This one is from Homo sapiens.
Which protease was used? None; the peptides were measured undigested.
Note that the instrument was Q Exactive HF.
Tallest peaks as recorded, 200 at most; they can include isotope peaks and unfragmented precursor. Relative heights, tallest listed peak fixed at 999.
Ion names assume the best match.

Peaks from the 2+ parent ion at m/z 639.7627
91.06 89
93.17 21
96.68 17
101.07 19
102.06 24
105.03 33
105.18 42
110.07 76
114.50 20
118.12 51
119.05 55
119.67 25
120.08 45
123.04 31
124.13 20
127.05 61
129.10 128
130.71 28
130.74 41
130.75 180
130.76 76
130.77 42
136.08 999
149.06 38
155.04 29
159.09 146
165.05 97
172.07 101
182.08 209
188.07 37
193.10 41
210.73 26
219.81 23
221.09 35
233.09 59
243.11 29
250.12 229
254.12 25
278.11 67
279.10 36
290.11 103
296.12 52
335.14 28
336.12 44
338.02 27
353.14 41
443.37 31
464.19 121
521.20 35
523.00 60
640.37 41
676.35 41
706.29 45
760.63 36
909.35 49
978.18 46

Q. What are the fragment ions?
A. 182.08 is y1 +Y, 296.12 is y2 +N, 353.14 is y3 +G, 278.11 is b2 +NY, 464.19 is b3 +W, 706.29 is b5 +NQ, 279.10 is y2-NH3, 335.14 is y3-H2O, 336.12 is y3-NH3, 909.35 is b7-NH3, 250.12 is a2, 172.07 is GN internal, 193.10 is GY-CO internal, 221.09 is GY internal, 243.11 is NQ internal, 101.07 is immonium Q, 136.08 is immonium Y, 159.09 is immonium W

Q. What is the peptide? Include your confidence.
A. NYWNQGYGNY (very strong)

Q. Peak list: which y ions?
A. y1, y2 and y3.